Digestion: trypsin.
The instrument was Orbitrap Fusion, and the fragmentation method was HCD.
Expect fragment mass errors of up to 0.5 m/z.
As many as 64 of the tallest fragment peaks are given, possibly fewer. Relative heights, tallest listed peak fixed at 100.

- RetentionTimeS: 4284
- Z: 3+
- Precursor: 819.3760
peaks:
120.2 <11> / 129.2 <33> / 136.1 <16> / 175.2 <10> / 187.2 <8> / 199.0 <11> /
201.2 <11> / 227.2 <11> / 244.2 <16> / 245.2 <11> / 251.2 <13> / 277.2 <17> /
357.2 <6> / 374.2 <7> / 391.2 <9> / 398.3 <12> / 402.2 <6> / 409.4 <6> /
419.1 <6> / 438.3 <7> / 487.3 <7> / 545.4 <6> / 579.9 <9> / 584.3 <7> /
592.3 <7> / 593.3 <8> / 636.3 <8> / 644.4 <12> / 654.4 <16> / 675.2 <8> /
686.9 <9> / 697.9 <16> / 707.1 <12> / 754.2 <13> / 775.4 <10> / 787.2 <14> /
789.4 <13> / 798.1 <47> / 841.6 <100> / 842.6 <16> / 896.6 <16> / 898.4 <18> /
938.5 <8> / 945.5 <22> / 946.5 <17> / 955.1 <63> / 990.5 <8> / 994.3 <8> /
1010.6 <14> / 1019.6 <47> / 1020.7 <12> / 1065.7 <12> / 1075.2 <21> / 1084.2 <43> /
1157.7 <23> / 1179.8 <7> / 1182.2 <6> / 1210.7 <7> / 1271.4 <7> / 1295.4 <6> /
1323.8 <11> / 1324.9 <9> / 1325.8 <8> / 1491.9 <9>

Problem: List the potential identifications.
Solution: AAFEENLSSLSWMDDETRGAAR [99%]

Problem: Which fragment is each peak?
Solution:
175.2 → y1
374.2 → y4
438.3 → y8++
990.5 → y9
654.4 → y11++
697.9 → y12++
754.2 → y13++
798.1 → y14++
841.6 → y15++
898.4 → y16++
955.1 → y17++
1019.6 → y18++
1084.2 → y19++
1157.7 → y20++
419.1 → b4
775.4 → b7
357.2 → y4-NH3
1010.6 → y18-H2O++
644.4 → b6-H2O
391.2 → a4
120.2 → immonium F

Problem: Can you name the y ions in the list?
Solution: y1, y4, y8, y9, y11, y12, y13, y14, y15, y16, y17, y18, y19 and y20.

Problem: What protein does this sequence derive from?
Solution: Endothelin-converting enzyme 1 (ece1.S, A0A8J1LAP2), residues 389 to 410 (shared; other genes: 1).